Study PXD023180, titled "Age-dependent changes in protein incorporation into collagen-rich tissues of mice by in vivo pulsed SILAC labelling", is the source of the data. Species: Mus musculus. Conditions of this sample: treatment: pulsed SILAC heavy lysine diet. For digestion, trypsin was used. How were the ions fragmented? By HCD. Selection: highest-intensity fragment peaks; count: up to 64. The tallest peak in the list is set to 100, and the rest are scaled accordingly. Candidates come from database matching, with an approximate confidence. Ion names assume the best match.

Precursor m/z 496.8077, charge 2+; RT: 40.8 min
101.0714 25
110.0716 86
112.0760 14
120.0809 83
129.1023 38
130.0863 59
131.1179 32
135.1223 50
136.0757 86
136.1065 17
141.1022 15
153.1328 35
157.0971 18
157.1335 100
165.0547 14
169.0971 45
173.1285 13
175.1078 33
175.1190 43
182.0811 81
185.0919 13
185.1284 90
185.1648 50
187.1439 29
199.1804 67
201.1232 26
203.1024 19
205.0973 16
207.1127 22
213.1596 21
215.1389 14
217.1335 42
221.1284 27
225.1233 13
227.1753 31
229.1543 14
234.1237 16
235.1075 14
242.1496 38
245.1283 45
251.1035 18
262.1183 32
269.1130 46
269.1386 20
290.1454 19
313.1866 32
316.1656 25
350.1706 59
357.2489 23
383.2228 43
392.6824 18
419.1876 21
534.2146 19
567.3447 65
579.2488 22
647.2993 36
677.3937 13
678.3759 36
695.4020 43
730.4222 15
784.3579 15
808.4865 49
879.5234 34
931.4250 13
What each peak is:
- 153.13: y1
- 383.22: y3
- 567.34: y5
- 695.40: y6
- 808.49: y7
- 879.52: y8
- 185.13: b2
- 135.12: y1-H2O
- 136.11: y1-NH3
- 677.39: y6-H2O
- 678.38: y6-NH3
- 157.13: a2
- 313.19: int(ALQ)
- 101.07: imm. Q
Matches:
- LALQALTEK[Label:13C(6)]: 0.99
Modified residues: a heavy SILAC label on K9
Elemental formula: C38[13C]6H79N11O14
Calculated monoisotopic mass: 991.6009 Da
Precursor error: -0.1 ppm
Matched intensity: 29%
Protein's organism: Mus musculus
Order not fixed by the main ion series: A5-L6, T7-E8